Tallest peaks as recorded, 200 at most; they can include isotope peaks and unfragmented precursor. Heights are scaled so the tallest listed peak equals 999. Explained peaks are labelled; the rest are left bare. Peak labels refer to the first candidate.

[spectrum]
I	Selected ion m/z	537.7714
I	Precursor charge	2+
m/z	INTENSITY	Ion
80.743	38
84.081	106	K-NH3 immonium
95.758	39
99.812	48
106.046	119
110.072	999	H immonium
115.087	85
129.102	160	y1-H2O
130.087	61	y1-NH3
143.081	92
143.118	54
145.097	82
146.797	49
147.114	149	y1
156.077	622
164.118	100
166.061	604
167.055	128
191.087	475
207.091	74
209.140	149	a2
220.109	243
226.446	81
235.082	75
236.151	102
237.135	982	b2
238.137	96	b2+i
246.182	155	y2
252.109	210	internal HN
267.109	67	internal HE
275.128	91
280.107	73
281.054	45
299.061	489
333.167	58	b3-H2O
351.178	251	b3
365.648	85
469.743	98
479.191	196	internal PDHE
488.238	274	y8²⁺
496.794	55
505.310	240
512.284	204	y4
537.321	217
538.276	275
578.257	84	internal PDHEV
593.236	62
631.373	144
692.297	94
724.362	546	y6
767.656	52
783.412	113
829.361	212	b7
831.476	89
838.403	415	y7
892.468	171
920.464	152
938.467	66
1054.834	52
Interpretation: VHNPDHEVK [confident]
Modified residues: none; Theoretical neutral mass: 1073.5254 Da; Protein's organism: Streptomyces rimosus; Neutral mass: 1073.528 Da; Residues the ladder does not order: P4-D5, H6-E7

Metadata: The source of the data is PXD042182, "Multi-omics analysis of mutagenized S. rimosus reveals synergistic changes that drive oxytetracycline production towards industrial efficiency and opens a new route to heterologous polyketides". The origin of the sample is Streptomyces rimosus subsp. rimosus. Experimental condition: material: cells. Protease used: trypsin. Source instrument: Q Exactive HF. Peaks come from MaxQuant's processed lists, in which most multiply charged fragments are given as 1+.